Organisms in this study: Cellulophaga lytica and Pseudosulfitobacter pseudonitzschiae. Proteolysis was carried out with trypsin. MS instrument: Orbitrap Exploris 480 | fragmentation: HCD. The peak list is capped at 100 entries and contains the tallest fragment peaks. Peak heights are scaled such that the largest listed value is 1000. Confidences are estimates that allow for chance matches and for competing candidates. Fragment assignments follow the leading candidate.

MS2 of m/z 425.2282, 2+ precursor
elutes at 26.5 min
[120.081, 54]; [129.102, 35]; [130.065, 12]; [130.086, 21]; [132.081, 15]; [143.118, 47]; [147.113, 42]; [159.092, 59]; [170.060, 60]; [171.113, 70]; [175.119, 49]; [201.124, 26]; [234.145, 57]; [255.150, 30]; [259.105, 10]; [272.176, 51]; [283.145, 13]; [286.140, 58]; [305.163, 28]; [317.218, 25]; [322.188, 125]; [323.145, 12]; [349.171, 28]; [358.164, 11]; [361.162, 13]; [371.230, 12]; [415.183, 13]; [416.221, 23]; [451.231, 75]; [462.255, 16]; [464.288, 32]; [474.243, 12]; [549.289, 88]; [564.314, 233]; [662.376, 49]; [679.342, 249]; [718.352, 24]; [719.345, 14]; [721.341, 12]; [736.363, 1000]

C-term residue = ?
Arginine, i.e. R.

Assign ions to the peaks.
120.081 = F immonium, 143.118 = a2, 171.113 = b2, 175.119 = y1, 286.140 = b3, 305.163 = y2-NH3, 322.188 = y2, 358.164 = internal DLE, 415.183 = internal GDLE, 416.221 = p-H2O++, 451.231 = y3, 564.314 = y4, 679.342 = y5, 718.352 = y6-H2O, 736.363 = y6

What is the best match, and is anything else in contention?
IGDLEFR (prob. 99%)

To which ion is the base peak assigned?
The ion y6 accounts for m/z 736.363: the last 6 residues (GDLEFR), charge 1+.

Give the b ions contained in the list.
b2 and b3.

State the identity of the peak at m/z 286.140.
Peak m/z 286.140 -> b3: the first 3 residues (IGD), charge 1+.